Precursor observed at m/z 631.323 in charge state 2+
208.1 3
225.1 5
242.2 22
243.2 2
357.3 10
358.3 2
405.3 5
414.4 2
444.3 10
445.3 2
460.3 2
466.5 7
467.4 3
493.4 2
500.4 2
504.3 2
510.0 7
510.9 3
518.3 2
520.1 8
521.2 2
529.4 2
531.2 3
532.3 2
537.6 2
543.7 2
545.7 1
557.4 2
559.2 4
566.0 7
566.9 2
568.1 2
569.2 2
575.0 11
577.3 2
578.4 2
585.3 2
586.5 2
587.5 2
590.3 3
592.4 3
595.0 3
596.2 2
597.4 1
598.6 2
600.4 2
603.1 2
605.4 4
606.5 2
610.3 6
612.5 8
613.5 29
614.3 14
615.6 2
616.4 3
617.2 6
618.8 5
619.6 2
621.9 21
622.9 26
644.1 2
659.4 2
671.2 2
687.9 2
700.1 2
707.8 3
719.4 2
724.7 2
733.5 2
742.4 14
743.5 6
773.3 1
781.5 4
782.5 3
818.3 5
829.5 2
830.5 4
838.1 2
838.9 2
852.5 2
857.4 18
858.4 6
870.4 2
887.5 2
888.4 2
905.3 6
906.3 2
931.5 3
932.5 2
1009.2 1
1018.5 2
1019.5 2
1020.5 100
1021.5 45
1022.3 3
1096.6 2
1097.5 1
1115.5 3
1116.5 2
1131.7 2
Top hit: LQYDNPSSPLK (prob. 0.55) or LQYDSPNSPLK (prob. 0.40)
Precursor neutral mass: 1260.631 Da
Interpreted peaks, assuming the first: 1020.5 y9; 1021.5 y9 iso1; 242.2 b2; 857.4 y8; 742.4 y7; 575.0 y10²⁺; 357.3 y3; 444.3 y4; 520.1 b4; 610.3 y6-H2O; 858.4 y8 iso1; 743.5 y7 iso1; 617.2 b5-NH3; 905.3 b8; 225.1 b2-NH3; 405.3 b3; 818.3 b7; 531.2 y5; 1115.5 b10; 1116.5 b10 iso1; 906.3 b8 iso1; 888.4 b8-NH3; 358.3 y3 iso1; 521.2 b4 iso1; 445.3 y4 iso1

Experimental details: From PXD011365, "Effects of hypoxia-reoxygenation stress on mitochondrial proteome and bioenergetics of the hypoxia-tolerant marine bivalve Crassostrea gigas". This sample is of Magallana gigas origin. The sample: material: gill mitochondria; extract: phosphoprotein-enriched mitochondrial proteins. Proteolytic enzyme: trypsin. Peptide fragmentation: CID. Fragment m/z values are accurate only to about 0.5.